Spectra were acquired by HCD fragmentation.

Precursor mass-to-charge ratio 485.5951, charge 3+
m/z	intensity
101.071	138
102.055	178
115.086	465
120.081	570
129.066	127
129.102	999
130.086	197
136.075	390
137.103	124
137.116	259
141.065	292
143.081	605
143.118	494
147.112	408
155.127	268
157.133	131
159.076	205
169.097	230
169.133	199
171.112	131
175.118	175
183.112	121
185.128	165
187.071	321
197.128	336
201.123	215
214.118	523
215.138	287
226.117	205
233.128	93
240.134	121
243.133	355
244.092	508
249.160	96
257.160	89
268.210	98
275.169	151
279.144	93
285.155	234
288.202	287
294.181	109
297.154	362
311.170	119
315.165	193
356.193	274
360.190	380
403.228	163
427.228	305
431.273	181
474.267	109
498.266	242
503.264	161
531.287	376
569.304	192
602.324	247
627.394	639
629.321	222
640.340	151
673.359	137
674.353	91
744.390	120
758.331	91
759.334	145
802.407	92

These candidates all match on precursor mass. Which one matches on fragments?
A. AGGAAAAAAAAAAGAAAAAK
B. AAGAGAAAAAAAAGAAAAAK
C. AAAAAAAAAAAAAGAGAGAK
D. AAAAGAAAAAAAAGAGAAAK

C fits best.

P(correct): 99%
Fragment ions: [(115.086, "a2"), (129.102, "y1-H2O"), (130.086, "y1-NH3"), (143.081, "b2"), (147.112, "y1"), (201.123, "y2-NH3"), (214.118, "b3"), (257.160, "y3-H2O"), (275.169, "y3"), (285.155, "b4"), (356.193, "b5"), (403.228, "y5"), (427.228, "b6"), (474.267, "y6"), (498.266, "b7"), (531.287, "y7"), (569.304, "b8"), (602.324, "y8"), (640.340, "b9"), (673.359, "y9"), (744.390, "y10")]